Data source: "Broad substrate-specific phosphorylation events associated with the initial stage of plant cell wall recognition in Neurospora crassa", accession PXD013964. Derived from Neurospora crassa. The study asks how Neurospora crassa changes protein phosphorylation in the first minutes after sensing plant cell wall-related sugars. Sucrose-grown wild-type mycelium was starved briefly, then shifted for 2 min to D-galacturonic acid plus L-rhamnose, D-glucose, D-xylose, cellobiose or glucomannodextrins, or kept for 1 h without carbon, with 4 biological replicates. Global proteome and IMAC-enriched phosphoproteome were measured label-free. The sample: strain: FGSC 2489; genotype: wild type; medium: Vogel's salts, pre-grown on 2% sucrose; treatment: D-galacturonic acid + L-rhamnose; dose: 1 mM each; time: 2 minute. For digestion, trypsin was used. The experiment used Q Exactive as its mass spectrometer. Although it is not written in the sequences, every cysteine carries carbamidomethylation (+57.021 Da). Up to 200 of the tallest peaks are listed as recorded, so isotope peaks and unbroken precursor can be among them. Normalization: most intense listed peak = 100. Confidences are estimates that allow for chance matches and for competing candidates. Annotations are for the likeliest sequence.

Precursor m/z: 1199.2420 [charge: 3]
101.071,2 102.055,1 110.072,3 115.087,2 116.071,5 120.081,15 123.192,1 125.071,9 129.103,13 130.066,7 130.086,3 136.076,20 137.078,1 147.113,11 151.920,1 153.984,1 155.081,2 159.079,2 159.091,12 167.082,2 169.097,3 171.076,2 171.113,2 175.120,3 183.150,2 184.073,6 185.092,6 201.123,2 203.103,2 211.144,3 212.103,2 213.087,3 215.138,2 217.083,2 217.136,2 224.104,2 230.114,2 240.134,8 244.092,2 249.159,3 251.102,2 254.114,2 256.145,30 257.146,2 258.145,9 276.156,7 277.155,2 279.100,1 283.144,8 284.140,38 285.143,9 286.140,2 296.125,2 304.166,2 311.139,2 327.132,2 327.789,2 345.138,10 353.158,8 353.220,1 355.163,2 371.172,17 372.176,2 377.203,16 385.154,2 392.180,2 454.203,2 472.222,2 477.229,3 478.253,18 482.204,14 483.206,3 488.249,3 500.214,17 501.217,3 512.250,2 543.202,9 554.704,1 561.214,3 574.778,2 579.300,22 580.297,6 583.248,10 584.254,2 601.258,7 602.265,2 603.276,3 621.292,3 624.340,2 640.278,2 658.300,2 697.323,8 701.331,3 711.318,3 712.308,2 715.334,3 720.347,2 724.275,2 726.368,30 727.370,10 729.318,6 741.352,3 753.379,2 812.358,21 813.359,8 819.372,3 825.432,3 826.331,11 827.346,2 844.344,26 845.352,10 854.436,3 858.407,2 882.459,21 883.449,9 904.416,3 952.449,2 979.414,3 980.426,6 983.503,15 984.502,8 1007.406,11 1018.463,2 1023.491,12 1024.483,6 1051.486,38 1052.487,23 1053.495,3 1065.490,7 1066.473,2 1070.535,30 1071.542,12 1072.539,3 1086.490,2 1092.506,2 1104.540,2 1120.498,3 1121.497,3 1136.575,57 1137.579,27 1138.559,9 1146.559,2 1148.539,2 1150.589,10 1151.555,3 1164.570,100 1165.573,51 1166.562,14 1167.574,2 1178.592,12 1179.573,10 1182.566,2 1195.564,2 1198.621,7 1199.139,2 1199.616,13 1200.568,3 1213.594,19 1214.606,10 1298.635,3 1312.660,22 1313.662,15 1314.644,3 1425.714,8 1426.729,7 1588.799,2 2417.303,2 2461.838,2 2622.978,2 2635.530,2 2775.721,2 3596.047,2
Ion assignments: E immonium (102.06); F immonium (120.08); y1-H2O (129.10); y2-NH3++ (130.07); y1-NH3 (130.09); Y immonium (136.08); Y immonium isotope (137.08); y1 (147.11); W immonium (159.09); PA internal (169.10); IP-CO internal (183.15); DP-CO internal (185.09); TT internal (203.10); IP internal (211.14); TGA-H2O internal (212.10); DP internal (213.09); SE internal (217.08); TGA internal (230.11); PAA internal (240.13); GAD internal (244.09); YI-CO internal (249.16); DY-CO internal (251.10); PW-CO internal (256.15); PW-CO internal isotope (257.15); y2-H2O (258.15); y2 (276.16); YI internal (277.16); DY internal (279.10); a2 (283.14); PW internal (284.14); PW internal isotope (285.14); GVF internal (304.17); b2 (311.14); TGAD internal (345.14); PWS-H2O internal (353.16); PAAI internal (353.22); DPAA internal (355.16); PWS internal (371.17); PWS internal isotope (372.18); y3 (377.20); DYI internal (392.18); y4 (478.25); PWSE internal (500.21); PWSE internal isotope (501.22); y5 (579.30); PWSET internal (601.26); PWSET internal isotope (602.27); b5 (697.32); y6 (726.37); y6 isotope (727.37); b6 (812.36); b6 isotope (813.36); y7 (825.43); y8 (882.46); y9 (983.50); y9 isotope (984.50); a9 (1023.49); b9 (1051.49); b9 isotope (1052.49); b9 2nd isotope (1053.50); y10 (1070.54); y10 isotope (1071.54); y10 2nd isotope (1072.54); a10 (1136.58); a10 isotope (1137.58); b10-H2O (1146.56); b10 (1164.57); b10 isotope (1165.57); y11 (1213.59); y11 isotope (1214.61); y12 (1312.66); y12 isotope (1313.66); y14 (1588.80)
Best match: FYTERDPAAIPWSETGADYIVE(+14.02)STGVFTTTEK
Estimated confidence: probable, 90%
Other contenders: none found
PTMs: methylation on E22; Calculated mass: 3594.7042 Da; Error: -0.0 ppm; Bond coverage: 18 of 31; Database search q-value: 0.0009; Stretches of unproven order: F1-Y2, T3-R5, P7-A9, P11-D18, Y19-I20